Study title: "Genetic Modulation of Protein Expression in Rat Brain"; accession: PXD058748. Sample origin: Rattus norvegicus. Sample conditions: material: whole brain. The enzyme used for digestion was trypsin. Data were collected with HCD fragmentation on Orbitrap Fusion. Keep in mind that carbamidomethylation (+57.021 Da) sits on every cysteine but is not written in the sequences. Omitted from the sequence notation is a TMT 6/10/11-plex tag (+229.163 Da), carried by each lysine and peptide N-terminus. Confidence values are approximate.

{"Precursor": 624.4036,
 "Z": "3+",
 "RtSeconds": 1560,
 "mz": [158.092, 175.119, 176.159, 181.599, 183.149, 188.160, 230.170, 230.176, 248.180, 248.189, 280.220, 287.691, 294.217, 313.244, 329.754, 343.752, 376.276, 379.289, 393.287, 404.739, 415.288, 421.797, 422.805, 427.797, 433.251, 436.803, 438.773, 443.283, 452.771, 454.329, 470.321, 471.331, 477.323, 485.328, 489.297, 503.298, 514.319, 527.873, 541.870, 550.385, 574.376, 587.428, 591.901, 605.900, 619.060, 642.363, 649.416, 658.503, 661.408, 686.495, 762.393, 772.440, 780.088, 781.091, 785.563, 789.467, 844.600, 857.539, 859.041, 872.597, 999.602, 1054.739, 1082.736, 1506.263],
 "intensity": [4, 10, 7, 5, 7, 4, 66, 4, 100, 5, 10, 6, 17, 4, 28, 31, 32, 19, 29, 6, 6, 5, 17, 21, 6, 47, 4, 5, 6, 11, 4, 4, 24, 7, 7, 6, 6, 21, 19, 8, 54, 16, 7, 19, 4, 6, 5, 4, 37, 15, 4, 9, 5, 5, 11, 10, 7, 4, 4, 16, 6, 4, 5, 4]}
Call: KVVSPLQSPTK
Conf.: very high, 99%
Mods: only the fixed ones
Formula: C77[13C]12H154N17[15N]3O22
Calculated monoisotopic mass: 1870.1860 Da
Precursor error: +1.6 ppm
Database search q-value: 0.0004
Order not shown by the fragments: none
Matched peaks:
  230.170 whole tag
  287.691 y3^2+
  294.217 b1^2+
  343.752 b2^2+
  376.276 y1
  393.287 b3^2+
  427.797 b4-H2O^2+
  436.803 b4^2+
  477.323 y2
  485.328 b5^2+
  541.870 b6^2+
  574.376 y3
  587.428 b1
  605.900 b7^2+
  649.416 b8^2+
  658.503 a2
  661.408 y4
  686.495 b2
  772.440 y5-NH3
  785.563 b3
  789.467 y5
  844.600 a4
  872.597 b4
  999.602 y7
  1054.739 a6
  1082.736 b6